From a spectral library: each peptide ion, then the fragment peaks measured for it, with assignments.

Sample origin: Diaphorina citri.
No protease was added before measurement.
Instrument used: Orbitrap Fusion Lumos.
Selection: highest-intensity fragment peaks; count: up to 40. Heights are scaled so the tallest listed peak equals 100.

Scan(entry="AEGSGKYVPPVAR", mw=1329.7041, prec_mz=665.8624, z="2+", peak_list={
    110.072: 21,
    126.055: 24,
    129.103: 55,
    136.076: (6, "imm Y"),
    138.055: 15,
    144.066: 13,
    173.093: (11, "a2"),
    175.120: (11, "y1"),
    186.076: 24,
    186.124: (14, "internal GK"),
    195.089: 8,
    201.088: (11, "b2"),
    201.124: 13,
    204.087: 20,
    229.155: 10,
    258.109: (7, "b3"),
    312.167: 6,
    356.059: 8,
    442.278: (7, "y4"),
    514.053: 13,
    522.307: (8, "y5-NH3"),
    527.801: 12,
    530.263: (6, "b6"),
    539.332: (100, "y5"),
    553.236: 7,
    565.820: (13, "y11++"),
    573.362: 19,
    592.312: 6,
    622.280: 11,
    638.405: (37, "y6"),
    648.310: 39,
    656.862: (6, "precursor-H2O++"),
    675.311: (10, "b7-H2O"),
    693.318: (15, "b7"),
    776.444: 6,
    792.389: (15, "b8"),
    801.464: (59, "y7"),
    929.567: (7, "y8"),
    986.577: (10, "y9"),
    1130.646: (10, "y11")
})
Reliability: 99%

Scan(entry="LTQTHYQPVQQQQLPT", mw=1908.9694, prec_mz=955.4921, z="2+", peak_list={
    101.071: (9, "imm Q"),
    126.055: 41,
    129.102: 9,
    138.055: 18,
    144.065: 17,
    168.065: 8,
    186.076: 36,
    199.107: (21, "y2-H2O"),
    204.086: 45,
    217.118: (100, "y2"),
    239.113: (9, "internal TH"),
    240.097: 15,
    257.124: (22, "internal QQ"),
    325.186: (13, "b3-H2O"),
    330.202: (11, "y3"),
    368.155: 14,
    380.181: 69,
    385.182: (13, "internal QQQ"),
    453.246: (9, "internal QPVQ"),
    581.304: (19, "b5"),
    662.835: (8, "b11++"),
    692.338: 9,
    709.360: (16, "internal PVQQQQ"),
    726.864: (11, "b12++"),
    744.367: (24, "b6"),
    761.395: 9,
    776.892: 9,
    790.894: (13, "b13++"),
    822.448: 11,
    854.416: (12, "b7-H2O"),
    872.425: (80, "b7"),
    1068.545: (38, "b9"),
    1196.603: (26, "b10"),
    1324.664: (17, "b11"),
    1349.693: 23,
    1452.726: (10, "b12"),
    1552.782: (9, "a13"),
    1580.784: (12, "b13"),
    1693.862: (14, "b14"),
    1694.844: 9
})
Reliability: 99%